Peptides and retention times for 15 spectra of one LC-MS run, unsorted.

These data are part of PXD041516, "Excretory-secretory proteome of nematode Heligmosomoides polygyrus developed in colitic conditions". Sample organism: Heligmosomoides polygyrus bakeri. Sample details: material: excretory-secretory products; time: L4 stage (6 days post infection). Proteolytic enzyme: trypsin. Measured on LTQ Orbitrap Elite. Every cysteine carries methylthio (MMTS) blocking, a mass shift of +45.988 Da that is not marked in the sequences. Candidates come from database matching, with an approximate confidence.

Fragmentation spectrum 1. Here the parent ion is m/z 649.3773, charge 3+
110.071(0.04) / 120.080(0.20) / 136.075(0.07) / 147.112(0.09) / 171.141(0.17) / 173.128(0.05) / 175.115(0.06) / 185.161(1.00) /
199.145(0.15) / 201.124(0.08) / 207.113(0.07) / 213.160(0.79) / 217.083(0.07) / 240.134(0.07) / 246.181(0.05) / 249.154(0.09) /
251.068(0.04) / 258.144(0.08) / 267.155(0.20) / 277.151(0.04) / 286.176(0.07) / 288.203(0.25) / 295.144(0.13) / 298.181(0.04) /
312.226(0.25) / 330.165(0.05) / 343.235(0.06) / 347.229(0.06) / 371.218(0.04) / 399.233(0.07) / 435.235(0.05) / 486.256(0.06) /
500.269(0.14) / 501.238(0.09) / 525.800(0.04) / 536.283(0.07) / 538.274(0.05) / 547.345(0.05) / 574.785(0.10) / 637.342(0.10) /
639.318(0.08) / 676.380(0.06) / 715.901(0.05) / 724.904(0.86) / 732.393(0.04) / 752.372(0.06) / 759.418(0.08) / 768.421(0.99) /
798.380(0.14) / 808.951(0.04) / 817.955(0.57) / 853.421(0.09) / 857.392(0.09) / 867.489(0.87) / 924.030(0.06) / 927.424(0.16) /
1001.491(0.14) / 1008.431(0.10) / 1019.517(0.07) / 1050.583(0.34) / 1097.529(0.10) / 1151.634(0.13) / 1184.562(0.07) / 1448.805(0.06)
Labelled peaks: 147.112 [y1], 246.181 [y2], 347.229 [y3], 547.345 [y5], 1050.583 [y9], 525.800 [y9++], 1151.634 [y10], 676.380 [y12++], 1448.805 [y13], 724.904 [y13++], 768.421 [y14++], 817.955 [y15++], 867.489 [y16++], 924.030 [y17++], 213.160 [b2], 312.226 [b3], 715.901 [y13-H2O++], 759.418 [y14-H2O++], 808.951 [y15-H2O++], 173.128 [int. SL-CO], 199.145 [int. VV], 201.124 [int. SL], 217.083 [int. DT], 286.176 [int. VVS], 136.075 [imm. Y]
Interpretation: VIVVSPSLTPYKDTVTVK (99%)
Recorded at 93.8 min

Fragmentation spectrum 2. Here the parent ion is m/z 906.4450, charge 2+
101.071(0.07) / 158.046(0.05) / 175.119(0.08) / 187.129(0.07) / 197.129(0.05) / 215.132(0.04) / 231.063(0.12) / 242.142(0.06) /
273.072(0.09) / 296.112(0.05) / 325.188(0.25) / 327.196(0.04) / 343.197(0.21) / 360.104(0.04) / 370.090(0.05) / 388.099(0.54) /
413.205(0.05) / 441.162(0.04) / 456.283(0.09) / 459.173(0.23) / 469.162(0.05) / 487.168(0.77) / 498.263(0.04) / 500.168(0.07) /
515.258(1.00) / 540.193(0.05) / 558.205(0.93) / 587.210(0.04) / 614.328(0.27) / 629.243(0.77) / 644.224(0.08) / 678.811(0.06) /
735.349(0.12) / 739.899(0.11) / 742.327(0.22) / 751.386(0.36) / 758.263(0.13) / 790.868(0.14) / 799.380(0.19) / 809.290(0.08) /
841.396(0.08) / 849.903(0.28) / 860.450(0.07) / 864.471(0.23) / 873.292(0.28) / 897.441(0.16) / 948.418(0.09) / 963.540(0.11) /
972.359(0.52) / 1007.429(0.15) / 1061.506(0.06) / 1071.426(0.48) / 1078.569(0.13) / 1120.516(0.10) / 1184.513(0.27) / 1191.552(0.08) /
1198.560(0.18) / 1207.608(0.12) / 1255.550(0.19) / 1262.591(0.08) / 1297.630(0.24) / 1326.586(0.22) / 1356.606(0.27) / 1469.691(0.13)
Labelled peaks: 175.119 [y1], 515.258 [y4], 614.328 [y5], 751.386 [y6], 864.471 [y7], 963.540 [y8], 1078.569 [y9], 1207.608 [y10], 1356.606 [y11], 678.811 [y11++], 1469.691 [y12], 735.349 [y12++], 799.380 [y13++], 849.903 [y14++], 343.197 [b3], 456.283 [b4], 948.418 [b8], 1061.506 [b9], 1198.560 [b10], 1297.630 [b11], 790.868 [y13-NH3++], 841.396 [y14-NH3++], 197.129 [b2-H2O], 325.188 [b3-H2O], 897.441 [precursor-H2O++], 101.071 [imm. Q]
Interpretation: ITQLCEDVLHVPNER (99%)
Recorded at 114.5 min

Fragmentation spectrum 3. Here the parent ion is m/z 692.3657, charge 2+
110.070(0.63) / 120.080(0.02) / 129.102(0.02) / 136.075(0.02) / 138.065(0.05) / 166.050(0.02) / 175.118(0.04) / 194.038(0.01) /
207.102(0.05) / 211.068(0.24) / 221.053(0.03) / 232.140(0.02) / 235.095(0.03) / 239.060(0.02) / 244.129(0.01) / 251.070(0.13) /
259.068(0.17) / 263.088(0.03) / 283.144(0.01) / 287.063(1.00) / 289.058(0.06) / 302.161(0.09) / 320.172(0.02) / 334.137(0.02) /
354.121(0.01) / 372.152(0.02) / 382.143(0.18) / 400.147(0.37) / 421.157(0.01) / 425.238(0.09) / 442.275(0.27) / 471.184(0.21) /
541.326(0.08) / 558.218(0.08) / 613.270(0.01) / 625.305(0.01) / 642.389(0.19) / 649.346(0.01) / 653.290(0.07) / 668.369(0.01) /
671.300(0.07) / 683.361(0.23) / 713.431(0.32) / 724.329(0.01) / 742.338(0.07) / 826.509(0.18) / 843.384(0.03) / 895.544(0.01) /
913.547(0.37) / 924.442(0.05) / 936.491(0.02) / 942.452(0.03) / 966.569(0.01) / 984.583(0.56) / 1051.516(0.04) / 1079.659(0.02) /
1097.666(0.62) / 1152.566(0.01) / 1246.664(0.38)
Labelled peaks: 175.118 [y1], 232.140 [y2], 442.275 [y4], 642.389 [y6], 713.431 [y7], 826.509 [y8], 913.547 [y9], 984.583 [y10], 1097.666 [y11], 1246.664 [y12], 287.063 [b2], 400.147 [b3], 471.184 [b4], 558.218 [b5], 671.300 [b6], 742.338 [b7], 843.384 [b8], 942.452 [b9], 895.544 [y9-H2O], 966.569 [y10-H2O], 1079.659 [y11-H2O], 653.290 [b6-H2O], 724.329 [b7-H2O], 924.442 [b9-H2O], 259.068 [a2], 372.152 [a3], 683.361 [precursor-H2O++], 235.095 [int. CI-CO], 263.088 [int. CI], 421.157 [int. CIAS], 110.070 [imm. H]
Interpretation: HCIASLATVPLGR (99%)
Recorded at 94.1 min

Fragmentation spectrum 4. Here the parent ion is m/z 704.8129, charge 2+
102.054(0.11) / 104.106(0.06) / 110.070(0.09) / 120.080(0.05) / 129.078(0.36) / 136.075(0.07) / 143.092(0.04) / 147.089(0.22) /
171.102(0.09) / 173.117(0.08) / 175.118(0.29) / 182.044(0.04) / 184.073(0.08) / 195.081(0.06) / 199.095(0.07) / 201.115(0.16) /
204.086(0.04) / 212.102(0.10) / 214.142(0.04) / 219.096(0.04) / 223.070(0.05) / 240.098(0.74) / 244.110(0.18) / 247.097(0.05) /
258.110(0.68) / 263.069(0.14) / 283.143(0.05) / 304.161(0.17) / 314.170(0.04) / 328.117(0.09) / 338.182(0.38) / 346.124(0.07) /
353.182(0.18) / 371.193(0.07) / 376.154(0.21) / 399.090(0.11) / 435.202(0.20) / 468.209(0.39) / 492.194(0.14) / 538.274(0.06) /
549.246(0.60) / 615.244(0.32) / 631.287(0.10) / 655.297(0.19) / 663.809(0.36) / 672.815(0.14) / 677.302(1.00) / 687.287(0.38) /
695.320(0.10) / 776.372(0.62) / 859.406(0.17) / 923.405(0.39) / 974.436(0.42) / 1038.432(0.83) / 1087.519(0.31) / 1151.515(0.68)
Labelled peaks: 175.118 [y1], 304.161 [y2], 435.202 [y3], 549.246 [y4], 677.302 [y5], 776.372 [y6], 923.405 [y7], 1038.432 [y8], 1151.515 [y9], 258.110 [b2], 371.193 [b3], 859.406 [y7-CH4SO], 974.436 [y8-CH4SO], 1087.519 [y9-CH4SO], 631.287 [y10-H2O++], 240.098 [b2-H2O], 353.182 [b3-H2O], 468.209 [b4-H2O], 615.244 [b5-H2O], 102.054 [a1], 672.815 [precursor-CH4SO++], 263.069 [int. DM[+15.9949]], 376.154 [int. LDM[+15.9949]]
Interpretation: EQLDM[+15.9949]VQNMER (99%)
Recorded at 56.9 min

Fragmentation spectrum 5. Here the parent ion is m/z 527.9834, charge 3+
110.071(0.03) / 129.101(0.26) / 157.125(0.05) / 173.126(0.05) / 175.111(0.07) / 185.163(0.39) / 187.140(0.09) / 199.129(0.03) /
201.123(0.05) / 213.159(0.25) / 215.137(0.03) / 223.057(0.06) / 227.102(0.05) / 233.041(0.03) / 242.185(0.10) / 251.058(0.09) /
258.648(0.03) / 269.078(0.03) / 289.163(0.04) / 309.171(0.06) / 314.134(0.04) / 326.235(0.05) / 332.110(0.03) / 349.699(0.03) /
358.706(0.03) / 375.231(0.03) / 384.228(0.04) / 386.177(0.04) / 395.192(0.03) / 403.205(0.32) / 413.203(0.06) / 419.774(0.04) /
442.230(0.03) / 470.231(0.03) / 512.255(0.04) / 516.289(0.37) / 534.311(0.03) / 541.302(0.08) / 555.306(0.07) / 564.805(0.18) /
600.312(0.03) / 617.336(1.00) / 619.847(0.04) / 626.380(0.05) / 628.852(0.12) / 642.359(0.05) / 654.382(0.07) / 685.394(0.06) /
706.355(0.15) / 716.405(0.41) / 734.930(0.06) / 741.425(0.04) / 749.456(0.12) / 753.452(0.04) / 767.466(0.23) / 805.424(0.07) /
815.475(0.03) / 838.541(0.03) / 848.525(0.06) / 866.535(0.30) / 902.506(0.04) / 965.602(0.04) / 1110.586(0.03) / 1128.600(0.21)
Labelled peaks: 289.163 [y2], 403.205 [y3], 516.289 [y4], 258.648 [y4++], 617.336 [y5], 309.171 [y5++], 716.405 [y6], 358.706 [y6++], 815.475 [y7], 902.506 [y8], 1128.600 [y10], 564.805 [y10++], 628.852 [y11++], 685.394 [y12++], 734.930 [y13++], 213.159 [b2], 767.466 [b7], 866.535 [b8], 965.602 [b9], 386.177 [y3-NH3], 600.312 [y5-NH3], 349.699 [y6-H2O++], 1110.586 [y10-H2O], 619.847 [y11-H2O++], 749.456 [b7-H2O], 375.231 [b7-H2O++], 848.525 [b8-H2O], 185.163 [a2], 838.541 [a8], 201.123 [int. VT], 215.137 [int. TL], 227.102 [int. PE], 242.185 [int. IK], 314.134 [int. PES], 413.203 [int. PESV], 442.230 [int. KPES]
Interpretation: IVIKPESVVTLNNR (99%)
Recorded at 85.6 min

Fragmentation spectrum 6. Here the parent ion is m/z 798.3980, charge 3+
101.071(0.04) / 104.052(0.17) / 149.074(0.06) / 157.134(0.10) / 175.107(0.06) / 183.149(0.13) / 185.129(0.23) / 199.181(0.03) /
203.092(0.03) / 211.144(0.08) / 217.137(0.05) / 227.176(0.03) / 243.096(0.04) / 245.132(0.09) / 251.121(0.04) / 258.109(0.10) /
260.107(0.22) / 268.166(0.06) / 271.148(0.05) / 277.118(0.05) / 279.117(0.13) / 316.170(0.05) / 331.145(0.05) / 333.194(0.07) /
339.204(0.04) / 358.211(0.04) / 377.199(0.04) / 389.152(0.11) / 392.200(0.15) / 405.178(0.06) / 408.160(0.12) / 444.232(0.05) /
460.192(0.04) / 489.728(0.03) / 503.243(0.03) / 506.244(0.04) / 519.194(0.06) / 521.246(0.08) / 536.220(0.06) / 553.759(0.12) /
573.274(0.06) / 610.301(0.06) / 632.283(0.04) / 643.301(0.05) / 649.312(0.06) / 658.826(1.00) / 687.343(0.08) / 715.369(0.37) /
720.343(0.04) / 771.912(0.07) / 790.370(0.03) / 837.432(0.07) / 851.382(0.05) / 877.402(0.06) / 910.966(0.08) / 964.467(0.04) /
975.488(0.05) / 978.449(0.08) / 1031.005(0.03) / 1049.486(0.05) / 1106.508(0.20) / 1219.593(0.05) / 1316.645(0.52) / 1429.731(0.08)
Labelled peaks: 377.199 [y3], 506.244 [y4], 643.301 [y5], 790.370 [y6], 877.402 [y7], 978.449 [y8], 489.728 [y8++], 1049.486 [y9], 1106.508 [y10], 553.759 [y10++], 1219.593 [y11], 610.301 [y11++], 1316.645 [y12], 658.826 [y12++], 1429.731 [y13], 715.369 [y13++], 771.912 [y14++], 837.432 [y15++], 910.966 [y16++], 975.488 [y17++], 185.129 [b2], 316.170 [b3], 444.232 [b4], 573.274 [b5], 720.343 [b6], 851.382 [b7], 964.467 [b8], 1031.005 [y18-NH3++], 157.134 [a2], 183.149 [int. LP-CO], 199.181 [int. IL-CO], 211.144 [int. LP], 217.137 [int. MI-CO], 227.176 [int. IL], 245.132 [int. MI], 251.121 [int. FM-CO], 258.109 [int. QE], 260.107 [int. MQ], 268.166 [int. PIG], 277.118 [int. EF], 279.117 [int. FM], 331.145 [int. AMQ], 339.204 [int. PIGA], 389.152 [int. MQE], 392.200 [int. FMI], 405.178 [int. QEF], 408.160 [int. EFM], 521.246 [int. EFMI], 536.220 [int. MQEF], 101.071 [imm. Q], 104.052 [imm. M]
Interpretation: LAMQEFMILPIGATSFHEAMR (99%)
Recorded at 146.3 min

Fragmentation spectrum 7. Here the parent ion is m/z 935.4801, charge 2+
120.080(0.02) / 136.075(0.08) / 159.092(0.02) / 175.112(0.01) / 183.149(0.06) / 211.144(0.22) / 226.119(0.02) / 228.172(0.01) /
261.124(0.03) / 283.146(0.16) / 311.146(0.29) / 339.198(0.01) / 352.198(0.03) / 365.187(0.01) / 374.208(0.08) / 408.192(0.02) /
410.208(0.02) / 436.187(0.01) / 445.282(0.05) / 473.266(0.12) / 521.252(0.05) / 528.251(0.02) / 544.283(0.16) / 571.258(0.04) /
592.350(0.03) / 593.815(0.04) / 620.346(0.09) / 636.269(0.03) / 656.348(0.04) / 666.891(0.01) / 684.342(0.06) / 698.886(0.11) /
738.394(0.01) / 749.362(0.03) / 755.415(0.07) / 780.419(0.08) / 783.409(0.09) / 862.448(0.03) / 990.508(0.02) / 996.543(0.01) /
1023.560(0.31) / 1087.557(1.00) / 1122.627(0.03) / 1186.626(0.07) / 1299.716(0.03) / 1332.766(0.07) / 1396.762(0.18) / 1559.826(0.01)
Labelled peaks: 521.252 [y4], 749.362 [y6], 862.448 [y7], 990.508 [y8], 1087.557 [y9], 544.283 [y9++], 1186.626 [y10], 593.815 [y10++], 1299.716 [y11], 1396.762 [y12], 698.886 [y12++], 1559.826 [y13], 780.419 [y13++], 571.258 [b4], 684.342 [b5], 783.409 [b6], 1023.560 [y9-CH4SO], 1122.627 [y10-CH4SO], 1332.766 [y12-CH4SO], 666.891 [y12-CH4SO++], 283.146 [a2], 656.348 [a5], 755.415 [a6], 183.149 [int. PL-CO], 211.144 [int. PL], 226.119 [int. PQ], 261.124 [int. YP], 374.208 [int. YPL], 408.192 [int. FYP], 120.080 [imm. F], 136.075 [imm. Y]
Interpretation: YFYPLVPQLIDAM[+15.9949]QR (99%)
Recorded at 135.6 min

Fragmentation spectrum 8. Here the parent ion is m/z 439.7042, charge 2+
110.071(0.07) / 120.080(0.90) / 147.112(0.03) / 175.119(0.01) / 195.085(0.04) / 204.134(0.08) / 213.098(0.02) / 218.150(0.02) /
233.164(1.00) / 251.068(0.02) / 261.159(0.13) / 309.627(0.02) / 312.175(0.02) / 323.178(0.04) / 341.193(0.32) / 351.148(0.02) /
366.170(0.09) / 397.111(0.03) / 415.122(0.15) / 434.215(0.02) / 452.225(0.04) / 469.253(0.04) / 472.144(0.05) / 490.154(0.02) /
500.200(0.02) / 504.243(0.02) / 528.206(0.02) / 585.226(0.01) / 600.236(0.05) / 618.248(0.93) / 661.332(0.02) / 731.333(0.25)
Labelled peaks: 147.112 [y1], 204.134 [y2], 341.193 [y3], 469.253 [y4], 618.248 [y5], 309.627 [y5++], 731.333 [y6], 366.170 [y6++], 261.159 [b2], 452.225 [y4-NH3], 233.164 [a2], 415.122 [int. CQH], 472.144 [int. CQHG], 528.206 [int. ICQH], 110.071 [imm. H], 120.080 [imm. F]
Interpretation: FICQHGK (99%)
Recorded at 42.4 min

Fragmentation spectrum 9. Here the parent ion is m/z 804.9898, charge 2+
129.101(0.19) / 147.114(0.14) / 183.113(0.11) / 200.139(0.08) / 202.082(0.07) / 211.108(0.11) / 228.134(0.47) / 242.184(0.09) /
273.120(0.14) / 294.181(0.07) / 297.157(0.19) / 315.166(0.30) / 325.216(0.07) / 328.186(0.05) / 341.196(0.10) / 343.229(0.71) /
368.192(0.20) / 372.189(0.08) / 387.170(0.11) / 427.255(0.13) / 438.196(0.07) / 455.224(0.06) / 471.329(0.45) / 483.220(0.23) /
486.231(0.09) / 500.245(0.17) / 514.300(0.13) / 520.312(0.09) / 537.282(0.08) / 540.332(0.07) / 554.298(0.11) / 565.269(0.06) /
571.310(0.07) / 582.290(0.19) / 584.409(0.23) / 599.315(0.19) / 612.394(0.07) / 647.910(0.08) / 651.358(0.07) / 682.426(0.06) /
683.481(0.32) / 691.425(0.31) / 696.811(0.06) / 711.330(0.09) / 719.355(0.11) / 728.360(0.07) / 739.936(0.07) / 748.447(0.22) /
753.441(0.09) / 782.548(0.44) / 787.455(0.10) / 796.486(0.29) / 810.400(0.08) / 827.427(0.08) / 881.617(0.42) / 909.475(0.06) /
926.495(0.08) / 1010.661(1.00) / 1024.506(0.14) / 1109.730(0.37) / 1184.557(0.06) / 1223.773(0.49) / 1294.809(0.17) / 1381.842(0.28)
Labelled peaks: 147.114 [y1], 471.329 [y4], 584.409 [y5], 683.481 [y6], 782.548 [y7], 881.617 [y8], 1010.661 [y9], 1109.730 [y10], 1223.773 [y11], 612.394 [y11++], 1294.809 [y12], 647.910 [y12++], 1381.842 [y13], 691.425 [y13++], 748.447 [y14++], 228.134 [b2], 315.166 [b3], 500.245 [b5], 599.315 [b6], 728.360 [b7], 827.427 [b8], 926.495 [b9], 129.101 [y1-H2O], 682.426 [y13-H2O++], 739.936 [y14-NH3++], 211.108 [b2-NH3], 297.157 [b3-H2O], 368.192 [b4-H2O], 483.220 [b5-NH3], 582.290 [b6-NH3], 711.330 [b7-NH3], 810.400 [b8-NH3], 909.475 [b9-NH3], 200.139 [a2], 202.082 [int. NS], 242.184 [int. IK], 273.120 [int. NSA], 328.186 [int. VEV], 372.189 [int. SANV], 427.255 [int. VEVV]
Interpretation: LNSANVEVVVIKPVK (99%)
Recorded at 85.6 min

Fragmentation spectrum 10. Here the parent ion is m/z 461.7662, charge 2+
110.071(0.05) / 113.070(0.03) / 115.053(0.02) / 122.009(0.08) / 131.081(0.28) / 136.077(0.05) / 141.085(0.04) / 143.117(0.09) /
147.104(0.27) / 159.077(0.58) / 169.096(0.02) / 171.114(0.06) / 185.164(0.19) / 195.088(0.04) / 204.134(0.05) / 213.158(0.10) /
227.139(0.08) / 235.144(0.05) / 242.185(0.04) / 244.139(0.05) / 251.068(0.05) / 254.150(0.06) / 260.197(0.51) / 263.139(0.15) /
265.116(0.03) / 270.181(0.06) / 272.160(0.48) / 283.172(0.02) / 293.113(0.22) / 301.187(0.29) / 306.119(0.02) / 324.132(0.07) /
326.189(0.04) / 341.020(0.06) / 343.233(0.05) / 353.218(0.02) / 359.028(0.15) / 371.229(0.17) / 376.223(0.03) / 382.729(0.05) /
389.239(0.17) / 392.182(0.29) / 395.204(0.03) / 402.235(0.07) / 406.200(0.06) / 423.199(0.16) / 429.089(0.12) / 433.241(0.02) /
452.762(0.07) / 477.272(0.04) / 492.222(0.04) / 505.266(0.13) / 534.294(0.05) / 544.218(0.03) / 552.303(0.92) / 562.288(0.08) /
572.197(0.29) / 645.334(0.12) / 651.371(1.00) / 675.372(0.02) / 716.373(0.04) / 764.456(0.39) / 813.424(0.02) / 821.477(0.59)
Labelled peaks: 260.197 [y2], 389.239 [y3], 552.303 [y4], 651.371 [y5], 326.189 [y5++], 764.456 [y6], 382.729 [y6++], 821.477 [y7], 159.077 [b2], 272.160 [b3], 371.229 [b4], 534.294 [b5], 242.185 [y2-H2O], 402.235 [y7-H2O++], 254.150 [b3-H2O], 353.218 [b4-H2O], 131.081 [a2], 343.233 [a4], 452.762 [precursor-H2O++], 143.117 [int. GL-CO], 171.114 [int. GL], 185.164 [int. LV-CO], 213.158 [int. LV], 235.144 [int. VY-CO], 263.139 [int. VY], 265.116 [int. YE-CO], 270.181 [int. GLV], 293.113 [int. YE], 376.223 [int. LVY], 392.182 [int. VYE], 406.200 [int. YEI], 433.241 [int. GLVY], 505.266 [int. LVYE], 136.077 [imm. Y]
Interpretation: TGLVYEIK (99%)
Recorded at 74.5 min

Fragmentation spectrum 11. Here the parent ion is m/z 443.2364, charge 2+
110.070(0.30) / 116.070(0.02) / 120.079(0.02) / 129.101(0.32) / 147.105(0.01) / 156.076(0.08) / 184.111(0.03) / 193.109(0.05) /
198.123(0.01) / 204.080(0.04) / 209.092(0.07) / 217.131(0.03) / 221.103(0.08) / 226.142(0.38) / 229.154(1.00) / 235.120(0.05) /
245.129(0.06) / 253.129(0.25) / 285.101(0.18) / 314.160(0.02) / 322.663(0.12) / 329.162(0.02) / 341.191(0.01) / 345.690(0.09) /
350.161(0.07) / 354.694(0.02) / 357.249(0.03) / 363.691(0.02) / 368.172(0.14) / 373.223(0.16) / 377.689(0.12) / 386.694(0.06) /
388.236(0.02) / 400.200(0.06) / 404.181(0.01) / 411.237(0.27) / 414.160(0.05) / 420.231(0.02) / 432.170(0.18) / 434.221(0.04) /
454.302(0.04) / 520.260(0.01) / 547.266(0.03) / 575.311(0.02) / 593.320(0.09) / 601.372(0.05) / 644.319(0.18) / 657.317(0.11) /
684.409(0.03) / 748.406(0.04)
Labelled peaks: 229.154 [y2], 357.249 [y3], 454.302 [y4], 601.372 [y5], 748.406 [y6], 285.101 [b2], 432.170 [b3], 657.317 [b5], 329.162 [b5++], 377.689 [b6++], 684.409 [y6-CH4SO], 221.103 [b2-CH4SO], 368.172 [b3-CH4SO], 414.160 [b3-H2O], 593.320 [b5-CH4SO], 411.237 [precursor-CH4SO++], 245.129 [int. FP], 373.223 [int. FPK], 520.260 [int. M[+15.9949]FPK], 110.070 [imm. H], 120.079 [imm. F]
Interpretation: HM[+15.9949]FPKPL (99%)
Recorded at 57.1 min

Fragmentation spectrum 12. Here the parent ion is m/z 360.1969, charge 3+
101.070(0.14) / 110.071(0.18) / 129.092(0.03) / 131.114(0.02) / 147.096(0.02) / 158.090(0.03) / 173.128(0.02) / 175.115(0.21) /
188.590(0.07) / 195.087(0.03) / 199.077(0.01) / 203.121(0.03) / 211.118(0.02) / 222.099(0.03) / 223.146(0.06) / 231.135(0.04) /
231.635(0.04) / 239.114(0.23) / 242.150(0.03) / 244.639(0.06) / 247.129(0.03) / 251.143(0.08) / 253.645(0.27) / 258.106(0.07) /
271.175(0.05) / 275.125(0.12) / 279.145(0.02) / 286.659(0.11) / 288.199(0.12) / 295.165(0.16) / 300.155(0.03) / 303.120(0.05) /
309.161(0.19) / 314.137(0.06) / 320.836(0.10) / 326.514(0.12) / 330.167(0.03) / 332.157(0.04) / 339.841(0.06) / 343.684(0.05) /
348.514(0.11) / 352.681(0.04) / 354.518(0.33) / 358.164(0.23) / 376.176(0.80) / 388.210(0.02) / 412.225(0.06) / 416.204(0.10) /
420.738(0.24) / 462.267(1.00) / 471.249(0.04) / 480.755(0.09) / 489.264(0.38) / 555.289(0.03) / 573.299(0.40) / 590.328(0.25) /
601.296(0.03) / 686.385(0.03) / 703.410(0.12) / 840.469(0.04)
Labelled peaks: 288.199 [y2], 462.267 [y4], 231.635 [y4++], 590.328 [y5], 703.410 [y6], 840.469 [y7], 420.738 [y7++], 326.514 [y8+++], 239.114 [b2], 376.176 [b3], 188.590 [b3++], 309.161 [b5++], 352.681 [b6++], 271.175 [y2-NH3], 573.299 [y5-NH3], 286.659 [y5-H2O++], 686.385 [y6-NH3], 412.225 [y7-NH3++], 480.755 [y8-NH3++], 358.164 [b3-H2O], 471.249 [b4-H2O], 300.155 [b5-H2O++], 211.118 [a2], 354.518 [precursor-NH3+++], 242.150 [int. LQ], 247.129 [int. HH-CO], 275.125 [int. HH], 388.210 [int. HHL], 101.070 [imm. Q], 110.071 [imm. H]
Interpretation: THHLQSSIR (99%)
Recorded at 28.0 min

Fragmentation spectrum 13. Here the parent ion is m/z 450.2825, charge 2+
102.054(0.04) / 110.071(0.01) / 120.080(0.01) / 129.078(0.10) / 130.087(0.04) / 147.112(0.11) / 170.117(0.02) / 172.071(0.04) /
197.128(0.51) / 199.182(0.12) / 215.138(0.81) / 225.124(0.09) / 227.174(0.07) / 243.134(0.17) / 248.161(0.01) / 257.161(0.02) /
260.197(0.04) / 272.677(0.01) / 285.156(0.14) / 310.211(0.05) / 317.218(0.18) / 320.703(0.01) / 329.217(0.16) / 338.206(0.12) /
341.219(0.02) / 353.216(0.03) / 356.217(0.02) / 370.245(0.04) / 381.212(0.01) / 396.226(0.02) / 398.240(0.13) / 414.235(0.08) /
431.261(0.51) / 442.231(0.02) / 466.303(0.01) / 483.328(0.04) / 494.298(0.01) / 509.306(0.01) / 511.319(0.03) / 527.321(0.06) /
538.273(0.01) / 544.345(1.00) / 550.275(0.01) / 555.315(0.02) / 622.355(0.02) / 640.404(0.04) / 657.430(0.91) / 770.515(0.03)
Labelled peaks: 147.112 [y1], 260.197 [y2], 317.218 [y3], 431.261 [y4], 544.345 [y5], 272.677 [y5++], 657.430 [y6], 329.217 [y6++], 770.515 [y7], 243.134 [b2], 356.217 [b3], 130.087 [y1-NH3], 414.235 [y4-NH3], 527.321 [y5-NH3], 640.404 [y6-NH3], 320.703 [y6-NH3++], 225.124 [b2-H2O], 338.206 [b3-H2O], 622.355 [b6-H2O], 102.054 [a1], 215.138 [a2], 172.071 [int. NG], 199.182 [int. II-CO], 227.174 [int. II], 285.156 [int. LNG], 341.219 [int. ILN], 398.240 [int. ILNG]
Interpretation: EIILNGIK (99%)
Recorded at 79.8 min

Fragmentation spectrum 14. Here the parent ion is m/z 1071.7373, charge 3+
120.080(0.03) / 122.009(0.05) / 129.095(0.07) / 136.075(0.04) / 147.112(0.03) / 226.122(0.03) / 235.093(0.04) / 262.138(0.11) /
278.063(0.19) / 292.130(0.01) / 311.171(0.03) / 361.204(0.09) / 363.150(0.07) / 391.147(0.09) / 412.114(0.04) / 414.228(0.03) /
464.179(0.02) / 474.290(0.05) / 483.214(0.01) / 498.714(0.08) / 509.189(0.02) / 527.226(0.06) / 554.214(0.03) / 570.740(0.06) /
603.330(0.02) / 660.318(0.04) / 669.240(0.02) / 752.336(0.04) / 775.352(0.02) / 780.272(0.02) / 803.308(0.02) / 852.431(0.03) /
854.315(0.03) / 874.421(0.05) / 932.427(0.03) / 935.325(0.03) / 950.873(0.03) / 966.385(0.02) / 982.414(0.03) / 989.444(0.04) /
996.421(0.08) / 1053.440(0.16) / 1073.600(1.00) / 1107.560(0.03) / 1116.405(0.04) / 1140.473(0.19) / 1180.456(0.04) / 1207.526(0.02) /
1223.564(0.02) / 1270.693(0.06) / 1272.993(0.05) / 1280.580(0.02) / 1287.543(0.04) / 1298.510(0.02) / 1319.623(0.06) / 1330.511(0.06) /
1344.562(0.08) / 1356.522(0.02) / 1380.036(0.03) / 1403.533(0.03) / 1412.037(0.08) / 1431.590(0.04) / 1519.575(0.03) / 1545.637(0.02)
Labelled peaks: 147.112 [y1], 262.138 [y2], 361.204 [y3], 474.290 [y4], 603.330 [y5], 752.336 [y6], 996.421 [y8], 498.714 [y8++], 1053.440 [y9], 527.226 [y9++], 1140.473 [y10], 570.740 [y10++], 1287.543 [y11], 1344.562 [y12], 1431.590 [y13], 1545.637 [y14], 1116.405 [y19++], 1180.456 [y20++], 1272.993 [y22++], 1330.511 [y23++], 1412.037 [y24++], 278.063 [b3], 391.147 [b4], 554.214 [b5], 669.240 [b6], 854.315 [b8], 982.414 [b9], 1207.526 [b11], 1356.522 [b12], 1519.575 [b13], 935.325 [b16++], 932.427 [y8-CH4SO], 989.444 [y9-CH4SO], 1298.510 [y23-CH4SO++], 1380.036 [y24-CH4SO++], 1403.533 [y24-NH3++], 363.150 [a4], 292.130 [int. SGF], 464.179 [int. YDGQ], 120.080 [imm. F], 136.075 [imm. Y]
Interpretation: GACLYDGQKPQCYCNSGFSGPM[+15.9949]CEIVDK (99%)
Recorded at 126.7 min

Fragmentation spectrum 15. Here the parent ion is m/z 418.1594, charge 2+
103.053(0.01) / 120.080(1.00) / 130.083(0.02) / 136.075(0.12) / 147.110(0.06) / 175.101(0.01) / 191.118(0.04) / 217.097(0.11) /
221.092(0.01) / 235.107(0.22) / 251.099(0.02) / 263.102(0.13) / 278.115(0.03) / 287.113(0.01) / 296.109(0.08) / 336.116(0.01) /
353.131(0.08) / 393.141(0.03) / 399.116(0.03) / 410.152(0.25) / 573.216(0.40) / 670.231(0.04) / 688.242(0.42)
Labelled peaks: 296.109 [y2], 353.131 [y3], 410.152 [y4], 573.216 [y5], 287.113 [y5++], 688.242 [y6], 263.102 [b2], 670.231 [y6-H2O], 235.107 [a2], 221.092 [int. YG], 278.115 [int. YGG], 336.116 [int. DYG], 393.141 [int. DYGG], 120.080 [imm. F], 136.075 [imm. Y]
Interpretation: FDYGGCK (99%)
Recorded at 61.0 min